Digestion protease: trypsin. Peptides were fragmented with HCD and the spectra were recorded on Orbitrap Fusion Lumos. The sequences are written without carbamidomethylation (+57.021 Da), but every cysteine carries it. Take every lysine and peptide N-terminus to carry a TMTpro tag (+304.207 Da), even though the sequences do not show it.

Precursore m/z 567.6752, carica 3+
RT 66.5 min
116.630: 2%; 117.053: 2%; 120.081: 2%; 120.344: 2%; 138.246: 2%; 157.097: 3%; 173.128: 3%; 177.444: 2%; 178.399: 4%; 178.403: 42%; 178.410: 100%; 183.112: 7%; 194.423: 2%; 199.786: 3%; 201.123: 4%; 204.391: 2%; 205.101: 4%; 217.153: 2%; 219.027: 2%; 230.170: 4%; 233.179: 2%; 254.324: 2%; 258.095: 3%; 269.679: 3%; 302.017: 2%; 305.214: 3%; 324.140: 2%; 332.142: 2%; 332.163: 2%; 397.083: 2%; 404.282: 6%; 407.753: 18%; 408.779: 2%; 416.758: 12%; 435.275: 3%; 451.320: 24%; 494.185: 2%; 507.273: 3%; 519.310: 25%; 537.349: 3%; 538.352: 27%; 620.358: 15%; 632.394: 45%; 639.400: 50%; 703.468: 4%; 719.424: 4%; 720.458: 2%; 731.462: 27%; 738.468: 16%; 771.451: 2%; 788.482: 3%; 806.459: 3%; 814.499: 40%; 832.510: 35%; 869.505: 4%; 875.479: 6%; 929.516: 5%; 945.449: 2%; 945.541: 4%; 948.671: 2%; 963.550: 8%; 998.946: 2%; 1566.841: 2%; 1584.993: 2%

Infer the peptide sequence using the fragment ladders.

The precursor m/z of 567.6752 at charge 3+ translates to a neutral mass of 1700.004 Da.

For the y series, read from the C-terminus and start from water plus a proton (19.018):
y1 451.320: +432.302 = K(+304.21)
y2 538.352: +87.032 = S
y3 639.400: +101.048 = T
y4 738.468: +99.068 = V
y5 869.505: +131.037 = M
MH+ exceeds the last y ion by 831.51, corresponding to an unread stretch

b series, N-terminal end first, starting from the mass of a proton (1.007):
b1 404.282: +403.275 = V with the terminal +304.21
b2 519.310: +115.028 = D
b3 632.394: +113.084 = L/I
b4 731.462: +99.068 = V
b5 832.510: +101.048 = T
b6 963.550: +131.040 = M

VDLVTMVTSK is the matched peptide, and its calculated mass is 1700.004 Da. Caveat: nothing in these steps tells L from I.

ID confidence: 99%
Fragment matches:
- 173.128: internal VT-CO
- 183.112: internal VT-H2O
- 201.123: internal VT
- 269.679: y2++
- 305.214: whole tag
- 332.163: internal VTM
- 404.282: b1
- 451.320: y1
- 519.310: b2
- 538.352: y2
- 632.394: b3
- 639.400: y3
- 703.468: a4
- 720.458: y4-H2O
- 731.462: b4
- 738.468: y4
- 814.499: b5-H2O
- 832.510: b5
- 869.505: y5
- 945.541: b6-H2O
- 963.550: b6